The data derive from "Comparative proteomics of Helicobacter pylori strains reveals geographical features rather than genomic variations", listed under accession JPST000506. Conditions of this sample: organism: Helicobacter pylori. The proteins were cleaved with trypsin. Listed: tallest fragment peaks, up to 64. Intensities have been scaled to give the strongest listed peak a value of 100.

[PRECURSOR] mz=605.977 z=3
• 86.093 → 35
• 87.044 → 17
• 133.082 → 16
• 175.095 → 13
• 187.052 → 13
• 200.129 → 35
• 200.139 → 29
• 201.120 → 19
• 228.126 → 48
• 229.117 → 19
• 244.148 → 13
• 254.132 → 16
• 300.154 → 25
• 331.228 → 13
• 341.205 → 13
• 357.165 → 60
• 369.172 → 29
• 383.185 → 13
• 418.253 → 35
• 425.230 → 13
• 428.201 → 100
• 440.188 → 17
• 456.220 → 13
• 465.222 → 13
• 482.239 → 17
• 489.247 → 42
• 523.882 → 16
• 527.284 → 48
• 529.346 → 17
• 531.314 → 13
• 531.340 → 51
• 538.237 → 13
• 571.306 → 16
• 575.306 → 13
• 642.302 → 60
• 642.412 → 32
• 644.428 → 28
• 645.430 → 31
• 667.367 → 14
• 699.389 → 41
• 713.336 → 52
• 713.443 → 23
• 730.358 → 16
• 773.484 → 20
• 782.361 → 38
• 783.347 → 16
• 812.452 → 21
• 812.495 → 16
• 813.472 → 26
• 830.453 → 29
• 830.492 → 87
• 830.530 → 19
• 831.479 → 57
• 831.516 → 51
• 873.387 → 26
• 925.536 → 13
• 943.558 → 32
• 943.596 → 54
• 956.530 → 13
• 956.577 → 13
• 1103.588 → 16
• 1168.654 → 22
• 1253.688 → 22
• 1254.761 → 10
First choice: [+57.0215]-AVEAVDAC[+57.0215]LGEILSLAK
Conf.: leaning
Measured neutral mass: 1814.909 Da
Peak identities:
86.09 immonium L/I
200.14 a2
201.12 y2-NH3
228.13 b2
229.12 int(VE)
300.15 int(VEA)
331.23 y3
357.17 b3
418.25 y4
428.20 b4
527.28 b5
531.34 y5
642.30 b6
644.43 y6
713.34 b7
730.36 y14++
773.48 y7
812.50 y8-H2O
813.47 y8-NH3
830.49 y8
873.39 b8
925.54 y9-H2O
943.60 y9
1103.59 y10